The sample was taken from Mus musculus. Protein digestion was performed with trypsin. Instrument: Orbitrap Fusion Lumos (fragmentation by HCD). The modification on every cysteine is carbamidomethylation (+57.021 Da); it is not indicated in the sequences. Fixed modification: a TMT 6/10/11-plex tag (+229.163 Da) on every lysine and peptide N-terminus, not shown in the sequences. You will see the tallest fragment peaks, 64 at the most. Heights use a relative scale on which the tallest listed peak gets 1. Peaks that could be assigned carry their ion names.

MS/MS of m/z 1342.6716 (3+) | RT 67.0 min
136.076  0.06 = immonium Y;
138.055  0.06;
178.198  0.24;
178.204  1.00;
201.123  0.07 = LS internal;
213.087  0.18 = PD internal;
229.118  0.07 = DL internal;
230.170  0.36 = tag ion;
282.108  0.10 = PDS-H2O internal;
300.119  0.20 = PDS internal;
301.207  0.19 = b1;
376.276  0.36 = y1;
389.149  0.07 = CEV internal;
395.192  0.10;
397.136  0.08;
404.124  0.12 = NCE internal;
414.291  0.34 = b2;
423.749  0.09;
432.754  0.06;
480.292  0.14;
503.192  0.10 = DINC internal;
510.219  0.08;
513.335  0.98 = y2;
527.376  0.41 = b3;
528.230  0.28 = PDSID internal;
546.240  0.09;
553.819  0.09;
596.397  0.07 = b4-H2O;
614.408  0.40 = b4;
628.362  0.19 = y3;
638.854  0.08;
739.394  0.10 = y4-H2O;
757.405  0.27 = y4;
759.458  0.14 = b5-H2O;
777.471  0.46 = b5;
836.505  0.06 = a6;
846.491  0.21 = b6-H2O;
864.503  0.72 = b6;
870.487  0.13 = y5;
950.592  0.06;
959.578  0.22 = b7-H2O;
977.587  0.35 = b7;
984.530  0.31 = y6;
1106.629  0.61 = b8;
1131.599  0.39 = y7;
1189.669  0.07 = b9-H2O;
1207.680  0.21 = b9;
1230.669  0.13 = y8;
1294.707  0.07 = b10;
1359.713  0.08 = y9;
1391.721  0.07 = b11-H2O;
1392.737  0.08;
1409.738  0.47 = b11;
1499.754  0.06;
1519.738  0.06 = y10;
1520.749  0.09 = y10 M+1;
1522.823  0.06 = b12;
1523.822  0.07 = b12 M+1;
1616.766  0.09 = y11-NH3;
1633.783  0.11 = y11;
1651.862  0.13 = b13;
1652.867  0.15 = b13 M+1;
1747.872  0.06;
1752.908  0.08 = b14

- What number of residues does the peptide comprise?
  Number of residues: 31.

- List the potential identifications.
  ALLSYSIETSDLETPDSIDINCEVFNIEDHK
Conf.: very strong, 99%
Other contenders: nothing close